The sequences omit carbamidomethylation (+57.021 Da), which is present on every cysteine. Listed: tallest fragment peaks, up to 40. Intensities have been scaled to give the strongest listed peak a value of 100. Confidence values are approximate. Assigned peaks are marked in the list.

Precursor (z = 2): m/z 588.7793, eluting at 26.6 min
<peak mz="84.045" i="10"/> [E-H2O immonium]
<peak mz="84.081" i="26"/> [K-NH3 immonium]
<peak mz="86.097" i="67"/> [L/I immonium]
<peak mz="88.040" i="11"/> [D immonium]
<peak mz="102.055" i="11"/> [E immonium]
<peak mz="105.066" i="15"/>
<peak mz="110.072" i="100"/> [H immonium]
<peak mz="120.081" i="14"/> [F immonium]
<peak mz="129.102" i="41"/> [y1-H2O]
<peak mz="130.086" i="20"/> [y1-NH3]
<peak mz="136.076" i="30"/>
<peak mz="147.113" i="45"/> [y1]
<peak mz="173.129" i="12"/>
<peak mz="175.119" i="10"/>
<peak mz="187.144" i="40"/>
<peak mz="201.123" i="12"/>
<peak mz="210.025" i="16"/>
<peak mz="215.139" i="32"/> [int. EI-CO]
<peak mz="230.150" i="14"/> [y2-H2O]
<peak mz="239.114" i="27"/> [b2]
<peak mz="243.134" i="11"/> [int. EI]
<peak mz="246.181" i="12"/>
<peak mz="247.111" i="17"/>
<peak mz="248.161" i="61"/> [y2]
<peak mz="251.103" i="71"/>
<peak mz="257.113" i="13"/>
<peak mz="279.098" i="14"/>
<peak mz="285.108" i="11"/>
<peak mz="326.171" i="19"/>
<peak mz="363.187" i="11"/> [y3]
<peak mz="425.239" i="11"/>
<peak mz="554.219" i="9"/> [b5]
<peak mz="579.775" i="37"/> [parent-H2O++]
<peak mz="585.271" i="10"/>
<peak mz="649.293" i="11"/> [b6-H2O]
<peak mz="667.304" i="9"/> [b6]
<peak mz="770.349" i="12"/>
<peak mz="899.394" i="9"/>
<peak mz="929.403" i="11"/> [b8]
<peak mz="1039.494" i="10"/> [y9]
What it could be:
- HTEGEIFDTK | confident
Elemental formula: C51H77N13O19; Calculated monoisotopic mass: 1175.5459 Da; Precursor error: -1.5 ppm; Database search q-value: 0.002

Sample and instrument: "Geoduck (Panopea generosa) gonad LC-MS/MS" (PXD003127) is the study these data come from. Gonad tissue sonicated in 6 M urea, reduced (TCEP), alkylated (iodoacetamide), trypsin digested, desalted on Macrospin C18; 90 min C18 nanoLC gradient on Q Exactive HF, data-dependent MS/MS, technical triplicates. Experimental condition: organism: Panopea generosa; material: gonad. The proteins underwent trypsin digestion. Fragmentation technique: HCD.